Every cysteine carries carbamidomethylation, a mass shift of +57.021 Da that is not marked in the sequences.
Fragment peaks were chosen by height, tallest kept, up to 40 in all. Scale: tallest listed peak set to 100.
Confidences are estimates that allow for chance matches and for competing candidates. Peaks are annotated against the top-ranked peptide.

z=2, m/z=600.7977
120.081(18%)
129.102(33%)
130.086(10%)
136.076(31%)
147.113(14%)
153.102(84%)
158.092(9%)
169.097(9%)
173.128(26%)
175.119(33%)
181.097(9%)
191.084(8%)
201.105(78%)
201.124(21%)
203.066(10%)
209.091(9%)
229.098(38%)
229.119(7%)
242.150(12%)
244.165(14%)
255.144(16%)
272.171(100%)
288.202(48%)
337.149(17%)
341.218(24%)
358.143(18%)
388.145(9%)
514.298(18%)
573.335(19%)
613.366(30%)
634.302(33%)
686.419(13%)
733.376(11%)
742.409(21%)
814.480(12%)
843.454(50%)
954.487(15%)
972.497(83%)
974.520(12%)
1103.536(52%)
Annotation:
mz,ion
158.092,y1-NH3
175.119,y1
201.105,a2
201.124,EV-CO internal
229.098,b2
229.119,EV internal
255.144,y2-NH3
272.171,y2
358.143,b3
514.298,y4
613.366,y5
742.409,y6
843.454,y7
954.487,y8-H2O
972.497,y8
1103.536,y9
Assignment: PMETEVLEPR
Assignment confidence: confident
Formula: C51H85N13O18S | Precursor error: -4.0 ppm | Bonds covered: 8 of 9 | Species: Mus musculus | Order taken from the database: L7-E8

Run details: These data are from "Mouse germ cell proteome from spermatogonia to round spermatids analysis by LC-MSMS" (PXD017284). Sample from Mus musculus. Experimental condition: material: male germ cells; time: round spermatids; fraction: fraction 1. Digested with trypsin. MS/MS on Q Exactive HF, fragmentation by HCD.